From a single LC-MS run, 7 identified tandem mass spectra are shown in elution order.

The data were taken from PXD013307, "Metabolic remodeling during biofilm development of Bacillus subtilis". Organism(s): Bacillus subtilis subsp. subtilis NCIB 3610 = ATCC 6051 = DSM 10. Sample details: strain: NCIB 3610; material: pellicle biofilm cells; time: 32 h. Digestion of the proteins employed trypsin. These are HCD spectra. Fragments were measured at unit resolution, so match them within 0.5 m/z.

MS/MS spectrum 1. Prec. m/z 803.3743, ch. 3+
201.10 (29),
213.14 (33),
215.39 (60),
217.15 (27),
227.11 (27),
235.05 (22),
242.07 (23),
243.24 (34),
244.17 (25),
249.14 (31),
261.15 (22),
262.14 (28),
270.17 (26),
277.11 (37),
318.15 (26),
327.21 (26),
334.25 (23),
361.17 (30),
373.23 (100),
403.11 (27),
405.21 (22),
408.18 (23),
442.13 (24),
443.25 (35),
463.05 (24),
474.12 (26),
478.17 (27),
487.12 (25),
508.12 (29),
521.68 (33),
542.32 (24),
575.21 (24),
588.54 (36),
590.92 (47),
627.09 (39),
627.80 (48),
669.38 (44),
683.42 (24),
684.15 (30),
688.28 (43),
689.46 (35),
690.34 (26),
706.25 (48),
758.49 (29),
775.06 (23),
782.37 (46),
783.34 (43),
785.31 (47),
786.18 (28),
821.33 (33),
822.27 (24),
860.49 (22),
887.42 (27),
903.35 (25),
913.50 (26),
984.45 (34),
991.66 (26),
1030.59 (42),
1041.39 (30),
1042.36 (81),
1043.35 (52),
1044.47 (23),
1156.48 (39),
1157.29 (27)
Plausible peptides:
  AQAHNFIMELPDGYDTMLGER, 99%
Formula: C104H158N28O34S2
Intensity explained: 32%
Backbone bonds with an ion: 12 of 20
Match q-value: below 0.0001
Peaks accounted for:
201.10 (29) (n/a),
213.14 (33) (n/a),
215.39 (60) (n/a),
217.15 (27) (n/a),
227.11 (27) (n/a),
235.05 (22) (n/a),
242.07 (23) (n/a),
243.24 (34) (a3),
244.17 (25) (n/a),
249.14 (31) (n/a),
261.15 (22) (n/a),
262.14 (28) (n/a),
270.17 (26) (n/a),
277.11 (37) (n/a),
318.15 (26) (n/a),
327.21 (26) (n/a),
334.25 (23) (n/a),
361.17 (30) (y3),
373.23 (100) (n/a),
403.11 (27) (n/a),
405.21 (22) (n/a),
408.18 (23) (b4),
442.13 (24) (n/a),
443.25 (35) (n/a),
463.05 (24) (n/a),
474.12 (26) (y4),
478.17 (27) (n/a),
487.12 (25) (n/a),
508.12 (29) (n/a),
521.68 (33) (b9++ or y9++),
542.32 (24) (n/a),
575.21 (24) (n/a),
588.54 (36) (n/a),
590.92 (47) (n/a),
627.09 (39) (b11++ or y11++),
627.80 (48) (n/a),
669.38 (44) (b6),
683.42 (24) (n/a),
684.15 (30) (y12++ or b12++),
688.28 (43) (n/a),
689.46 (35) (n/a),
690.34 (26) (n/a),
706.25 (48) (y6),
758.49 (29) (n/a),
775.06 (23) (n/a),
782.37 (46) (b7),
783.34 (43) (n/a),
785.31 (47) (n/a),
786.18 (28) (n/a),
821.33 (33) (y7),
822.27 (24) (n/a),
860.49 (22) (n/a),
887.42 (27) (n/a),
903.35 (25) (n/a),
913.50 (26) (b8),
984.45 (34) (y8),
991.66 (26) (n/a),
1030.59 (42) (n/a),
1041.39 (30) (y9),
1042.36 (81) (b9),
1043.35 (52) (b9 isotope),
1044.47 (23) (n/a),
1156.48 (39) (y10),
1157.29 (27) (y10 isotope)

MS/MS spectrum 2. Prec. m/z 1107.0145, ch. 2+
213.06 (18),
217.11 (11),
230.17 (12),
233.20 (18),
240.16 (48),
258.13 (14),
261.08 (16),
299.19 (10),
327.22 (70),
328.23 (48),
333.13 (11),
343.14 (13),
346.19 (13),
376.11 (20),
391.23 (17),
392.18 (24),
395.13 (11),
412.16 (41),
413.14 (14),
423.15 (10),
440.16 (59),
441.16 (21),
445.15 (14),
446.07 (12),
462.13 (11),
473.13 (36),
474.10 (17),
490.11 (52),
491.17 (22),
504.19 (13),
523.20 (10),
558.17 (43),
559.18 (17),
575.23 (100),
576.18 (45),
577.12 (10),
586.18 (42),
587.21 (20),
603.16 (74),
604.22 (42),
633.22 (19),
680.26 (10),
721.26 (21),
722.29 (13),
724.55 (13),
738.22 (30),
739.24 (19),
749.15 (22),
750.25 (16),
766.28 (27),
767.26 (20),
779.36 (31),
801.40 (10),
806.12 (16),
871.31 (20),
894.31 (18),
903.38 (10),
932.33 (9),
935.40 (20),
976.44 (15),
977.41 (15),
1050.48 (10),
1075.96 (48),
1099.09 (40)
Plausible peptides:
  YPDNIYPNMETLEELTDR, 90%
Formula: C96H145N23O35S
Intensity explained: 37%
Backbone bonds with an ion: 10 of 17
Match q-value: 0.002
Peaks accounted for:
213.06 (18) (n/a),
217.11 (11) (n/a),
230.17 (12) (n/a),
233.20 (18) (a2),
240.16 (48) (n/a),
258.13 (14) (n/a),
261.08 (16) (b2),
299.19 (10) (n/a),
327.22 (70) (n/a),
328.23 (48) (n/a),
333.13 (11) (n/a),
343.14 (13) (n/a),
346.19 (13) (n/a),
376.11 (20) (b3),
391.23 (17) (y3),
392.18 (24) (n/a),
395.13 (11) (n/a),
412.16 (41) (n/a),
413.14 (14) (n/a),
423.15 (10) (n/a),
440.16 (59) (n/a),
441.16 (21) (n/a),
445.15 (14) (n/a),
446.07 (12) (n/a),
462.13 (11) (a4),
473.13 (36) (b4-NH3),
474.10 (17) (n/a),
490.11 (52) (b4),
491.17 (22) (b4 isotope),
504.19 (13) (y4),
523.20 (10) (n/a),
558.17 (43) (n/a),
559.18 (17) (n/a),
575.23 (100) (a5),
576.18 (45) (n/a),
577.12 (10) (n/a),
586.18 (42) (b5-NH3),
587.21 (20) (b5-NH3 isotope),
603.16 (74) (b5),
604.22 (42) (n/a),
633.22 (19) (y5),
680.26 (10) (n/a),
721.26 (21) (n/a),
722.29 (13) (n/a),
724.55 (13) (y12++),
738.22 (30) (a6),
739.24 (19) (n/a),
749.15 (22) (b6-NH3),
750.25 (16) (n/a),
766.28 (27) (b6),
767.26 (20) (n/a),
779.36 (31) (n/a),
801.40 (10) (n/a),
806.12 (16) (n/a),
871.31 (20) (n/a),
894.31 (18) (n/a),
903.38 (10) (n/a),
932.33 (9) (n/a),
935.40 (20) (n/a),
976.44 (15) (y8),
977.41 (15) (b8),
1050.48 (10) (n/a),
1075.96 (48) (n/a),
1099.09 (40) (n/a)

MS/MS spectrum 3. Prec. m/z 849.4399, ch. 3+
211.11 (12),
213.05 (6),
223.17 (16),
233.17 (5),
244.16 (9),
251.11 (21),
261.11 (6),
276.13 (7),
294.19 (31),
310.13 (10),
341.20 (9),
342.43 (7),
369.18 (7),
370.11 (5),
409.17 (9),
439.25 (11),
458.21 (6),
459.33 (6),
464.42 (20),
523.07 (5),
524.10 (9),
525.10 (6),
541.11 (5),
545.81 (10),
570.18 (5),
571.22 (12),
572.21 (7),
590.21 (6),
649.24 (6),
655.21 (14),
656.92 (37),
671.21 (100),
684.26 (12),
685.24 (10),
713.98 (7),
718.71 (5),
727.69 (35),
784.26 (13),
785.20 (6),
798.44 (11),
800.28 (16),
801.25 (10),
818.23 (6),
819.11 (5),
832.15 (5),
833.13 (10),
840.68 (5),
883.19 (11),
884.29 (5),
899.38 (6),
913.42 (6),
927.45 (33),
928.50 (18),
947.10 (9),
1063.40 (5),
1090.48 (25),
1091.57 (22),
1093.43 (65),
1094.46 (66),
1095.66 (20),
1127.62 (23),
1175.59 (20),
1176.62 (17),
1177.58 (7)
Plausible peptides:
  RTAEIINEYLHLPIVEMDDFK, 99%
Formula: C115H180N28O35S
Intensity explained: 51%
Backbone bonds with an ion: 14 of 20
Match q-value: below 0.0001
Peaks accounted for:
211.11 (12) (n/a),
213.05 (6) (n/a),
223.17 (16) (n/a),
233.17 (5) (n/a),
244.16 (9) (n/a),
251.11 (21) (n/a),
261.11 (6) (n/a),
276.13 (7) (y2-H2O),
294.19 (31) (y2),
310.13 (10) (n/a),
341.20 (9) (n/a),
342.43 (7) (n/a),
369.18 (7) (n/a),
370.11 (5) (n/a),
409.17 (9) (y3),
439.25 (11) (n/a),
458.21 (6) (b4),
459.33 (6) (n/a),
464.42 (20) (b8++),
523.07 (5) (n/a),
524.10 (9) (y4),
525.10 (6) (n/a),
541.11 (5) (n/a),
545.81 (10) (b9++),
570.18 (5) (n/a),
571.22 (12) (b5),
572.21 (7) (n/a),
590.21 (6) (n/a),
649.24 (6) (n/a),
655.21 (14) (y5),
656.92 (37) (n/a),
671.21 (100) (b11++),
684.26 (12) (b6),
685.24 (10) (n/a),
713.98 (7) (n/a),
718.71 (5) (n/a),
727.69 (35) (b12++),
784.26 (13) (y6),
785.20 (6) (y6 isotope),
798.44 (11) (b7),
800.28 (16) (n/a),
801.25 (10) (n/a),
818.23 (6) (n/a),
819.11 (5) (n/a),
832.15 (5) (n/a),
833.13 (10) (n/a),
840.68 (5) (n/a),
883.19 (11) (y7),
884.29 (5) (y7 isotope),
899.38 (6) (a8),
913.42 (6) (n/a),
927.45 (33) (b8),
928.50 (18) (b8 isotope),
947.10 (9) (n/a),
1063.40 (5) (n/a),
1090.48 (25) (b9),
1091.57 (22) (b9 isotope),
1093.43 (65) (y9),
1094.46 (66) (n/a),
1095.66 (20) (n/a),
1127.62 (23) (n/a),
1175.59 (20) (n/a),
1176.62 (17) (n/a),
1177.58 (7) (n/a)

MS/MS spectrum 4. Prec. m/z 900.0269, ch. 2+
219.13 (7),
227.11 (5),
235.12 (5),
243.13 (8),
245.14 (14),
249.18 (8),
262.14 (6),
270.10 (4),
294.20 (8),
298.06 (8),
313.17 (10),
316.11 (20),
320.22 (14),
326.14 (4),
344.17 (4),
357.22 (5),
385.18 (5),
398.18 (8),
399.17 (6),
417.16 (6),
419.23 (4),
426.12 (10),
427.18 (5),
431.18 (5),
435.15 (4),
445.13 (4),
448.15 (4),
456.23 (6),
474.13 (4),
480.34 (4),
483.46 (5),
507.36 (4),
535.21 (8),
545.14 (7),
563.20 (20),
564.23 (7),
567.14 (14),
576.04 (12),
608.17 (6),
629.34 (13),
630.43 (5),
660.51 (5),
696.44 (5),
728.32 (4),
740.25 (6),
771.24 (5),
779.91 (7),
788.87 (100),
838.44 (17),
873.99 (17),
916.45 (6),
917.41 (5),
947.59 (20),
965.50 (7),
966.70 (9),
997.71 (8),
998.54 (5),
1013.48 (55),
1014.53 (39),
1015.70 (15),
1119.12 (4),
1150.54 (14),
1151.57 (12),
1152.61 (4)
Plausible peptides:
  TVRVPLALDLLGAGEFK, 90%
Formula: C83H139N21O23
Intensity explained: 13%
Backbone bonds with an ion: 8 of 16
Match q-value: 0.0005
Peaks accounted for:
219.13 (7) (n/a),
227.11 (5) (n/a),
235.12 (5) (n/a),
243.13 (8) (n/a),
245.14 (14) (n/a),
249.18 (8) (n/a),
262.14 (6) (n/a),
270.10 (4) (n/a),
294.20 (8) (y2),
298.06 (8) (n/a),
313.17 (10) (n/a),
316.11 (20) (n/a),
320.22 (14) (n/a),
326.14 (4) (n/a),
344.17 (4) (n/a),
357.22 (5) (b3),
385.18 (5) (n/a),
398.18 (8) (n/a),
399.17 (6) (n/a),
417.16 (6) (n/a),
419.23 (4) (n/a),
426.12 (10) (b8++),
427.18 (5) (n/a),
431.18 (5) (n/a),
435.15 (4) (n/a),
445.13 (4) (n/a),
448.15 (4) (n/a),
456.23 (6) (b4),
474.13 (4) (n/a),
480.34 (4) (y4),
483.46 (5) (n/a),
507.36 (4) (n/a),
535.21 (8) (b5-H2O),
545.14 (7) (n/a),
563.20 (20) (n/a),
564.23 (7) (n/a),
567.14 (14) (y11++),
576.04 (12) (n/a),
608.17 (6) (y6),
629.34 (13) (n/a),
630.43 (5) (n/a),
660.51 (5) (n/a),
696.44 (5) (n/a),
728.32 (4) (n/a),
740.25 (6) (n/a),
771.24 (5) (n/a),
779.91 (7) (n/a),
788.87 (100) (n/a),
838.44 (17) (n/a),
873.99 (17) (n/a),
916.45 (6) (n/a),
917.41 (5) (n/a),
947.59 (20) (b9-H2O),
965.50 (7) (b9),
966.70 (9) (n/a),
997.71 (8) (n/a),
998.54 (5) (n/a),
1013.48 (55) (n/a),
1014.53 (39) (n/a),
1015.70 (15) (n/a),
1119.12 (4) (n/a),
1150.54 (14) (n/a),
1151.57 (12) (n/a),
1152.61 (4) (n/a)

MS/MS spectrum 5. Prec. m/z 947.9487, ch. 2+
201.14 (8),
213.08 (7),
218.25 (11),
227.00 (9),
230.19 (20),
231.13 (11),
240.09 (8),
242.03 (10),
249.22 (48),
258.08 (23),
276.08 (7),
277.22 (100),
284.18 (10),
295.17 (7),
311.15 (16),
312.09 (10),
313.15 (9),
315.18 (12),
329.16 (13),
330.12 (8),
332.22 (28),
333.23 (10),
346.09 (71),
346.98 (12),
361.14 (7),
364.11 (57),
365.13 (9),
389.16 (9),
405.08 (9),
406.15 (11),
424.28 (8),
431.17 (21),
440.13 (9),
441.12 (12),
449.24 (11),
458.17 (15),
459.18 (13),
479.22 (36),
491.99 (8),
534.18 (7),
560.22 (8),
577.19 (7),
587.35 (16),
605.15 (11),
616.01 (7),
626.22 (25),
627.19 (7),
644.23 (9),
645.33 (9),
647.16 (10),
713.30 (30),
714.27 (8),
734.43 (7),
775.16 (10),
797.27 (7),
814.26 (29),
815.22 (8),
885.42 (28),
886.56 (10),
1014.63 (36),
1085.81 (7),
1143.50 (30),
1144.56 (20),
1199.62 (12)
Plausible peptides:
  FESIGAFEEATSFFNAK, 99%
Formula: C88H123N19O28
Intensity explained: 64%
Backbone bonds with an ion: 13 of 16
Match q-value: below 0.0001
Peaks accounted for:
201.14 (8) (y2-NH3),
213.08 (7) (n/a),
218.25 (11) (y2),
227.00 (9) (n/a),
230.19 (20) (n/a),
231.13 (11) (n/a),
240.09 (8) (n/a),
242.03 (10) (n/a),
249.22 (48) (a2),
258.08 (23) (n/a),
276.08 (7) (n/a),
277.22 (100) (b2),
284.18 (10) (n/a),
295.17 (7) (n/a),
311.15 (16) (n/a),
312.09 (10) (n/a),
313.15 (9) (n/a),
315.18 (12) (y3-NH3),
329.16 (13) (n/a),
330.12 (8) (n/a),
332.22 (28) (y3),
333.23 (10) (n/a),
346.09 (71) (b3-H2O),
346.98 (12) (n/a),
361.14 (7) (n/a),
364.11 (57) (b3),
365.13 (9) (b3 isotope),
389.16 (9) (n/a),
405.08 (9) (n/a),
406.15 (11) (n/a),
424.28 (8) (n/a),
431.17 (21) (n/a),
440.13 (9) (n/a),
441.12 (12) (n/a),
449.24 (11) (a4),
458.17 (15) (n/a),
459.18 (13) (n/a),
479.22 (36) (y4),
491.99 (8) (n/a),
534.18 (7) (b5),
560.22 (8) (n/a),
577.19 (7) (a6),
587.35 (16) (b6-H2O),
605.15 (11) (b6),
616.01 (7) (n/a),
626.22 (25) (y5),
627.19 (7) (y5 isotope),
644.23 (9) (n/a),
645.33 (9) (n/a),
647.16 (10) (n/a),
713.30 (30) (y6),
714.27 (8) (y6 isotope),
734.43 (7) (b7-H2O),
775.16 (10) (n/a),
797.27 (7) (y7-NH3),
814.26 (29) (y7),
815.22 (8) (y7 isotope),
885.42 (28) (y8),
886.56 (10) (y8 isotope),
1014.63 (36) (y9),
1085.81 (7) (n/a),
1143.50 (30) (y10),
1144.56 (20) (y10 isotope),
1199.62 (12) (n/a)

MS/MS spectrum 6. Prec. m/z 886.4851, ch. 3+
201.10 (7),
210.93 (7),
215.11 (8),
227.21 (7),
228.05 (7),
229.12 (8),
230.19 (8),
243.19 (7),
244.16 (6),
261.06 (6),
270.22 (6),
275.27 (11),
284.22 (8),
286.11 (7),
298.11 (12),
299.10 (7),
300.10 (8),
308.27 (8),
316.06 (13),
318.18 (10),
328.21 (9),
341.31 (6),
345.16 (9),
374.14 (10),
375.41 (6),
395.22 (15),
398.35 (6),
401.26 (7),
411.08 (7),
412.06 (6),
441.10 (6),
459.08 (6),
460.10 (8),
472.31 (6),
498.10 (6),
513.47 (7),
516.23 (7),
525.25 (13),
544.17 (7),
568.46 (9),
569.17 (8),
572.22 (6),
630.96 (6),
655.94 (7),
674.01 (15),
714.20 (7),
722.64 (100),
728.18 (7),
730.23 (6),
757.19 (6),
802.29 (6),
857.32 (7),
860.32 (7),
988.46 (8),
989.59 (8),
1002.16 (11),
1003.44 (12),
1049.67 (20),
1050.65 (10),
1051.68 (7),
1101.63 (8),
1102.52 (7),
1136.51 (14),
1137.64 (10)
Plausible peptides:
  KLTGDWTWLIPPISPAATHIFHR, 99%
Formula: C127H189N33O30
Intensity explained: 35%
Backbone bonds with an ion: 8 of 22
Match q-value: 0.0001
Peaks accounted for:
201.10 (7) (n/a),
210.93 (7) (n/a),
215.11 (8) (n/a),
227.21 (7) (n/a),
228.05 (7) (n/a),
229.12 (8) (n/a),
230.19 (8) (n/a),
243.19 (7) (n/a),
244.16 (6) (n/a),
261.06 (6) (n/a),
270.22 (6) (n/a),
275.27 (11) (n/a),
284.22 (8) (n/a),
286.11 (7) (n/a),
298.11 (12) (n/a),
299.10 (7) (n/a),
300.10 (8) (n/a),
308.27 (8) (n/a),
316.06 (13) (n/a),
318.18 (10) (n/a),
328.21 (9) (n/a),
341.31 (6) (n/a),
345.16 (9) (n/a),
374.14 (10) (n/a),
375.41 (6) (n/a),
395.22 (15) (n/a),
398.35 (6) (n/a),
401.26 (7) (n/a),
411.08 (7) (n/a),
412.06 (6) (n/a),
441.10 (6) (n/a),
459.08 (6) (n/a),
460.10 (8) (n/a),
472.31 (6) (n/a),
498.10 (6) (n/a),
513.47 (7) (n/a),
516.23 (7) (n/a),
525.25 (13) (y9++),
544.17 (7) (n/a),
568.46 (9) (n/a),
569.17 (8) (n/a),
572.22 (6) (y4),
630.96 (6) (n/a),
655.94 (7) (n/a),
674.01 (15) (y12++),
714.20 (7) (n/a),
722.64 (100) (y13++),
728.18 (7) (n/a),
730.23 (6) (n/a),
757.19 (6) (n/a),
802.29 (6) (b7),
857.32 (7) (n/a),
860.32 (7) (n/a),
988.46 (8) (b8),
989.59 (8) (n/a),
1002.16 (11) (n/a),
1003.44 (12) (n/a),
1049.67 (20) (y9),
1050.65 (10) (y9 isotope),
1051.68 (7) (n/a),
1101.63 (8) (b9),
1102.52 (7) (b9 isotope),
1136.51 (14) (y10),
1137.64 (10) (y10 isotope)

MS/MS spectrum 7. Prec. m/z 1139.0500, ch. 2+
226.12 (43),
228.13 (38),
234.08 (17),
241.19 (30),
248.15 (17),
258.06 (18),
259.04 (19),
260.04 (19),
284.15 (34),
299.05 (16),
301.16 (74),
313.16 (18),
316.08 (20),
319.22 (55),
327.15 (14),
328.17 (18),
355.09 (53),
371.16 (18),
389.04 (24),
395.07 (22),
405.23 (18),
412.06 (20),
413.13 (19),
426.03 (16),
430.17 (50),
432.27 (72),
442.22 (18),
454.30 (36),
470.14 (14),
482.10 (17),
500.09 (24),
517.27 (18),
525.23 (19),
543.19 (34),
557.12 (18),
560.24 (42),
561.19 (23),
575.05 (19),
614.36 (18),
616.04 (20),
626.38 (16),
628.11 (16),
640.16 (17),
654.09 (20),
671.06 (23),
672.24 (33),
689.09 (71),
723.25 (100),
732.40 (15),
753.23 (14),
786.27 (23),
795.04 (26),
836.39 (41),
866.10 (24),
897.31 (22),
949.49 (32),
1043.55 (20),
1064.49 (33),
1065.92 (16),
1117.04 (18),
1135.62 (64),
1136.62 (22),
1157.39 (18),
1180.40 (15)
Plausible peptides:
  NGEESGDPQEVADLIYQLATK, 99%
Formula: C97H153N25O38
Intensity explained: 51%
Backbone bonds with an ion: 14 of 20
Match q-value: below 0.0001
Peaks accounted for:
226.12 (43) (n/a),
228.13 (38) (n/a),
234.08 (17) (n/a),
241.19 (30) (n/a),
248.15 (17) (y2),
258.06 (18) (n/a),
259.04 (19) (n/a),
260.04 (19) (n/a),
284.15 (34) (b3-NH3),
299.05 (16) (n/a),
301.16 (74) (b3),
313.16 (18) (n/a),
316.08 (20) (n/a),
319.22 (55) (y3),
327.15 (14) (n/a),
328.17 (18) (n/a),
355.09 (53) (n/a),
371.16 (18) (n/a),
389.04 (24) (n/a),
395.07 (22) (n/a),
405.23 (18) (n/a),
412.06 (20) (b4-H2O),
413.13 (19) (n/a),
426.03 (16) (n/a),
430.17 (50) (b4),
432.27 (72) (y4),
442.22 (18) (n/a),
454.30 (36) (n/a),
470.14 (14) (n/a),
482.10 (17) (n/a),
500.09 (24) (b5-NH3),
517.27 (18) (b5),
525.23 (19) (n/a),
543.19 (34) (n/a),
557.12 (18) (b6-NH3),
560.24 (42) (y5),
561.19 (23) (n/a),
575.05 (19) (n/a),
614.36 (18) (n/a),
616.04 (20) (n/a),
626.38 (16) (n/a),
628.11 (16) (n/a),
640.16 (17) (n/a),
654.09 (20) (n/a),
671.06 (23) (b7-H2O),
672.24 (33) (b7-NH3),
689.09 (71) (b7),
723.25 (100) (y6),
732.40 (15) (n/a),
753.23 (14) (n/a),
786.27 (23) (b8),
795.04 (26) (y14++),
836.39 (41) (y7),
866.10 (24) (n/a),
897.31 (22) (b9-NH3),
949.49 (32) (y8),
1043.55 (20) (n/a),
1064.49 (33) (y9),
1065.92 (16) (n/a),
1117.04 (18) (n/a),
1135.62 (64) (y10),
1136.62 (22) (y10 isotope),
1157.39 (18) (n/a),
1180.40 (15) (n/a)